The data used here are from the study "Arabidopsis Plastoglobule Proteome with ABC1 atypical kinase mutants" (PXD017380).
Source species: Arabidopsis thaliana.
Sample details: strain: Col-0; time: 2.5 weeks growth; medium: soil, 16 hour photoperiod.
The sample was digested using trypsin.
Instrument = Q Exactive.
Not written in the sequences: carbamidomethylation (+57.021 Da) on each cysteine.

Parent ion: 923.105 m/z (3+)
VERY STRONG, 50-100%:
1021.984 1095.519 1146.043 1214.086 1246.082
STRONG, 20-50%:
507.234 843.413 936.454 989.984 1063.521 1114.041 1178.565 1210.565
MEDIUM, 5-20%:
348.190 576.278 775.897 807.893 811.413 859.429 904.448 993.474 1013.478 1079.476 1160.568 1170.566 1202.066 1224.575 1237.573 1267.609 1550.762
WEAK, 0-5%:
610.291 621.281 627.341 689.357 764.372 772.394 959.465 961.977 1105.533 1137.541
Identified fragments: 1246.082 -> y22 2+ | 1214.086 -> y22-CH4SO 2+ | 1021.984 -> y18 2+ | 1146.043 -> y20 2+ | 1095.519 -> y19 2+ | 1114.041 -> y20-CH4SO 2+ | 1063.521 -> y10-CH4SO | 1210.565 -> y21 2+ | 1178.565 -> y21-CH4SO 2+ | 989.984 -> y18-CH4SO 2+ | 843.413 -> y15 2+ | 936.454 -> y16 2+ | 576.278 -> y6 | 1224.575 -> y11 | 993.474 -> y17 2+ | 807.893 -> y14 2+ | 1237.573 -> y22-NH3 2+ | 348.190 -> b3 | 811.413 -> y15-CH4SO 2+ | 904.448 -> y16-CH4SO 2+ | 1013.478 -> y18-NH3 2+ | 775.897 -> y14-CH4SO 2+ | 772.394 -> y8-CH4SO | 689.357 -> y7 | 764.372 -> y13 2+
Candidate: YLAETFGNWASFRPQYM[Oxidation]IGSGNNK
Probability correct: 99%
Close rivals: none
Molecular formula: C125H179N33O37S; Monoisotopic mass: 2766.2860 Da; Explained intensity: 85%; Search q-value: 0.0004